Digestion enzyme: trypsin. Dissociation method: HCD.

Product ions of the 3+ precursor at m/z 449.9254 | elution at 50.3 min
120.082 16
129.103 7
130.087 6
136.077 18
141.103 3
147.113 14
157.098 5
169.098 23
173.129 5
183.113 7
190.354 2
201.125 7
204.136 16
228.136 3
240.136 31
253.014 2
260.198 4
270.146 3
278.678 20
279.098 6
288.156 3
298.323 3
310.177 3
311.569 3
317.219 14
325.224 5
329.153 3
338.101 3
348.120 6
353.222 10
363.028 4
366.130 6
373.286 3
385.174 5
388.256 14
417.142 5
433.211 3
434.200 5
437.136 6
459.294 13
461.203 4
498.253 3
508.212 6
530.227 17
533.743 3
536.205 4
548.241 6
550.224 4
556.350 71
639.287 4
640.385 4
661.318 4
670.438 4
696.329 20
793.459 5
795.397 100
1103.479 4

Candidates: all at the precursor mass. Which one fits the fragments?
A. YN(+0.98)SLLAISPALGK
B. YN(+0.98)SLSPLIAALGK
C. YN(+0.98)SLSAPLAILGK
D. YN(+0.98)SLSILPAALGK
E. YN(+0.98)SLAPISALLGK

Option: D; peptide: YN(+0.98)SLSILPAALGK.

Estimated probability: 0.99
Assignments: 129.103 y1-H2O, 130.087 y1-NH3, 136.077 imm(Y), 147.113 y1, 204.136 y2, 240.136 int PAA, 270.146 int SLS-H2O, 278.678 y6 2+, 279.098 b2, 288.156 int SLS, 317.219 y3, 348.120 b3-H2O, 353.222 int LPAA, 366.130 b3, 388.256 y4, 459.294 y5, 461.203 b4-H2O, 548.241 b5-H2O, 556.350 y6, 661.318 b6-H2O